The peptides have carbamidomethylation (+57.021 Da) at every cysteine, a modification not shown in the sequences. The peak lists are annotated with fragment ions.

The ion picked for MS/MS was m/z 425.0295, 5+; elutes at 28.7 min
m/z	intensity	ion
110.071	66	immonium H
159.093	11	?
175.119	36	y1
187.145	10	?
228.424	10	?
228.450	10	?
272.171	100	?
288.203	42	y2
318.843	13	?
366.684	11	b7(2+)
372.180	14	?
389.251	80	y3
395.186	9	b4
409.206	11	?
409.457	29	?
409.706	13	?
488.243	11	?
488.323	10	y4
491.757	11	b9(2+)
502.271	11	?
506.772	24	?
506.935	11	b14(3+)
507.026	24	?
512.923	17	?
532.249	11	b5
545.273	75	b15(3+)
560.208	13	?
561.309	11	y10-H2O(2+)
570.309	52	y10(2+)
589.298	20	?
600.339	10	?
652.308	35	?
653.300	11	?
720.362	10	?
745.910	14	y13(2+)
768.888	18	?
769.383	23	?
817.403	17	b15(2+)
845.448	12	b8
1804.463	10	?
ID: PPEAHVTLHPRPEGDVTLR
Confidence: confident, 99%
Mods: none
Error: -0.7 ppm
Share of listed intensity explained: 50%
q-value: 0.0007
Termini: one end was not made by the enzyme

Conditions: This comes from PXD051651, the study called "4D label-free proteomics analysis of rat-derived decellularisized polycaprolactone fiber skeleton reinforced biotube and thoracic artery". Sample species: Rattus norvegicus. Proteolysis was carried out with trypsin. Spectra were recorded on Orbitrap Fusion using HCD fragmentation.